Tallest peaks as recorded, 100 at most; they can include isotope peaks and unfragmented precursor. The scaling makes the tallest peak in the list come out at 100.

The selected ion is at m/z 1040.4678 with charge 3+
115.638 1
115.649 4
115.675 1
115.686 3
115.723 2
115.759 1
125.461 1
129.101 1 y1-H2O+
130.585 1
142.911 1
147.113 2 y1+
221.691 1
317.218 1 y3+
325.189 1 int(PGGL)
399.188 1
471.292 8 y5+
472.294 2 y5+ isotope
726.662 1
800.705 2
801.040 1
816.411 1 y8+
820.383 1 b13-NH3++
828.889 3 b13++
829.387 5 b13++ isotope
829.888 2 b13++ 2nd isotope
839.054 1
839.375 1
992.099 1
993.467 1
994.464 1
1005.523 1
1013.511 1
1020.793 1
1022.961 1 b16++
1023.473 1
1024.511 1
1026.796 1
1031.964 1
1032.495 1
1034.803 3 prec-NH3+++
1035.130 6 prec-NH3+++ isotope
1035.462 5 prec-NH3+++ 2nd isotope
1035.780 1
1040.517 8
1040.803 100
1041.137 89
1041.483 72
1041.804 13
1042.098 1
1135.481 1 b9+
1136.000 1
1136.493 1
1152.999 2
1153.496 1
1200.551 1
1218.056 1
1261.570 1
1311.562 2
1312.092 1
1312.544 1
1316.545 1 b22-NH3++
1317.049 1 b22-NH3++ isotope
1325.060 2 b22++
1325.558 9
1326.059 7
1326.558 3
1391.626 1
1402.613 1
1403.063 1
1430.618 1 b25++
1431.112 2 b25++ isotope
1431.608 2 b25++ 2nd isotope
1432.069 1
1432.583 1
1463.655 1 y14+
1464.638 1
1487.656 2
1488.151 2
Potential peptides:
#1 FTELDDEREHRLDQMESGDESEPGGLK (0.90)
PTMs: none
Calculated mass: 3118.3786 Da
Bond coverage: 8 of 26
From protein: DNA-directed RNA polymerase subunit beta (rpoB, B2UQY2)
Residues: 992-1018
Organism: Akkermansia muciniphila
Order not fixed by the main ion series: F1-E9, H10-D13, Q14-E16, S17-D19, E20-E22, P23-G24

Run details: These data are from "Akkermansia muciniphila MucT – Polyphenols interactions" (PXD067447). The sample is from Akkermansia muciniphila ATCC BAA-835. Experimental condition: strain: MucT (ATCC BAA-835); material: cells; medium: basal medium; treatment: vehicle control; time: 12 h. Protease used: trypsin. Fragmentation: HCD; instrument: Orbitrap Exploris 480.